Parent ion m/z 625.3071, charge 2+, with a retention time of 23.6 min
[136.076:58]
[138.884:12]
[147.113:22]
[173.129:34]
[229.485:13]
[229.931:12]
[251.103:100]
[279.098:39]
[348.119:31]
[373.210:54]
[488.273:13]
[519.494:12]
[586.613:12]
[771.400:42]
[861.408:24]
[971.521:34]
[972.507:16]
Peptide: DYSLGNNLPEK
How sure: 90%
Modifications: none | Calculated monoisotopic mass: 1248.5986 Da | Precursor mass error: +0.8 ppm | Bond coverage: 4 of 10
Matched peaks: 147.11 = y1+ | 373.21 = y3+ | 771.40 = y7+ | 971.52 = y9+ | 279.10 = b2+ | 348.12 = b3-H2O+ | 251.10 = a2+ | 136.08 = imm(Y)

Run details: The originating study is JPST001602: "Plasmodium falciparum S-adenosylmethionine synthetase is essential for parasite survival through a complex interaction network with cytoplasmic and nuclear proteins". The sample: organism: Plasmodium falciparum; strain: NF54; extract: streptavidin pull-down of biotinylated proteins; method: nanoLC-MS/MS Orbitrap Exploris 480 DDA positive mode. Peptides were generated by digestion with trypsin. Fragmented using HCD.